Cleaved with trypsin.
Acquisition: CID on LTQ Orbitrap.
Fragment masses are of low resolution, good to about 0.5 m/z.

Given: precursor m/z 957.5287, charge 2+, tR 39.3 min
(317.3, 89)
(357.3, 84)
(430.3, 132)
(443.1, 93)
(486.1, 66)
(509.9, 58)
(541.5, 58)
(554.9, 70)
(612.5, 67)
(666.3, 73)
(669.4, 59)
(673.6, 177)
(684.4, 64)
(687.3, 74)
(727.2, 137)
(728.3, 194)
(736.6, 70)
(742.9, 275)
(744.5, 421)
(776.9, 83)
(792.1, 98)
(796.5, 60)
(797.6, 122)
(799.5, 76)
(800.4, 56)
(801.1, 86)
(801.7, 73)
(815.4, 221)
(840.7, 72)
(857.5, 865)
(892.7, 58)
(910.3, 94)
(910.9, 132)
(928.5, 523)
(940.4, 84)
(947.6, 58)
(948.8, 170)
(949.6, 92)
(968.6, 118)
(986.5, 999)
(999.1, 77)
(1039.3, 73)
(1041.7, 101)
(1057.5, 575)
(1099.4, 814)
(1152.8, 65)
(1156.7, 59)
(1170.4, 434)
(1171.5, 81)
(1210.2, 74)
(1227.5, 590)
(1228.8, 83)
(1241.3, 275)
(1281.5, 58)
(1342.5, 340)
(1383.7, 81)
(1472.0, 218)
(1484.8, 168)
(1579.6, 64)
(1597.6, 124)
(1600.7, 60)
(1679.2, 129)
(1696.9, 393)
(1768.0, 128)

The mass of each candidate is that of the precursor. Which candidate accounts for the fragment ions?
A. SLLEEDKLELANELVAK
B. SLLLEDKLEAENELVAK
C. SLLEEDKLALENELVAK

SLLEEDKLELANELVAK, listed as A. b and y ion matches: 26 for A, 15 for B and 24 for C.

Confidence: confident, 99%
Matched peaks: 317.3: y3; 430.3: y4; 443.1: b4; 669.4: b6-H2O; 673.6: y6; 687.3: b6; 736.6: y13(2+); 742.9: b13(2+); 744.5: y7; 792.1: y14-H2O(2+); 799.5: b14(2+); 801.1: y14(2+); 815.4: b7; 857.5: y8; 910.3: b8-H2O; 928.5: b8; 948.8: parent-H2O(2+); 968.6: y9-H2O; 986.5: y9; 1039.3: b9-H2O; 1057.5: b9; 1099.4: y10; 1170.4: b10; 1171.5: b10 iso1; 1227.5: y11; 1342.5: y12; 1472.0: y13; 1484.8: b13; 1597.6: b14; 1600.7: y14; 1696.9: b15; 1768.0: b16